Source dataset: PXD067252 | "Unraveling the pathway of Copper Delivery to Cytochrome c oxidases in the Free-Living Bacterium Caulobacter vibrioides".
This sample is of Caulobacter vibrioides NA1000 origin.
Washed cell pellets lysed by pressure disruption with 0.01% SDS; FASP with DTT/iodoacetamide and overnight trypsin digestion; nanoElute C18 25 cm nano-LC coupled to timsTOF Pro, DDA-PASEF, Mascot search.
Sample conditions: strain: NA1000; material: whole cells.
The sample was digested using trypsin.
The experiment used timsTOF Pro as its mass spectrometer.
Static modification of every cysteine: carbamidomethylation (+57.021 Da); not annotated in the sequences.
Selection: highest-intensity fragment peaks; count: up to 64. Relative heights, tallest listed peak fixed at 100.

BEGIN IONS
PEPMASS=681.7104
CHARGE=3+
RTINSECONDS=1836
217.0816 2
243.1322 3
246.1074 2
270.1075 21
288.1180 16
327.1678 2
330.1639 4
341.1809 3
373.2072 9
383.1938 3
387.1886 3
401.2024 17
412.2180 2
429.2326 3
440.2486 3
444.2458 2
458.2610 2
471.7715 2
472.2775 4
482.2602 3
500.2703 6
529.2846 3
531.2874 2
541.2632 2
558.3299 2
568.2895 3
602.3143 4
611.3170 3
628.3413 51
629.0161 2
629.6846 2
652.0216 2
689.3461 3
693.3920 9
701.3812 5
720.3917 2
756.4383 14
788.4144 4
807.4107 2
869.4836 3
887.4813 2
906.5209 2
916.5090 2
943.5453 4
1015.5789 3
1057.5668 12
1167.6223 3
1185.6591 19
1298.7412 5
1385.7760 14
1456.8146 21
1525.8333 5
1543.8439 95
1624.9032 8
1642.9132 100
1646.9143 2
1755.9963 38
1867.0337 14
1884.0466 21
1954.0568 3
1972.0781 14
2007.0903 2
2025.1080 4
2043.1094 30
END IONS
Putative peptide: ASEIVSASIKDSVKPLNER [confident]
PTMs: none
Chemical formula: C87H151N25O31
Error: +4.2 ppm
Matched intensity: 86%
Cleavages seen: 14 of 18
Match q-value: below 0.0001
Organism: Caulobacter vibrioides
Neutral mass: 2042.109 Da
Stretches of unproven order: S12-V13, L16-R19
What each peak is: y4 531.2874; y5 +P 628.3413; y6 +K 756.4383; y8 2+ +SV 471.7715; y9 +D 1057.5668; y9 2+ 529.2846; y10 +K 1185.6591; y11 +I 1298.7412; y12 +S 1385.7760; y12 2+ 693.3920; y13 +A 1456.8146; y14 +S 1543.8439; y15 +V 1642.9132; y16 +I 1755.9963; y17 3+ +E 629.0161; y18 +S 1972.0781; b3 +ASE 288.1180; b4 +I 401.2024; b5 +V 500.2703; y5-NH3 611.3170; y13-NH3 2+ 720.3917; y14-H2O 1525.8333; y15-H2O 1624.9032; y17-H2O 1867.0337; y18-H2O 1954.0568; b3-H2O 270.1075; b4-H2O 383.1938; b5-H2O 482.2602; a4 373.2072; a5 472.2775; prec 2043.1094; int. SE 217.0816; int. EI 243.1322; int. SAS 246.1074; int. SEI 330.1639; int. SEIV 429.2326; int. SIKD 444.2458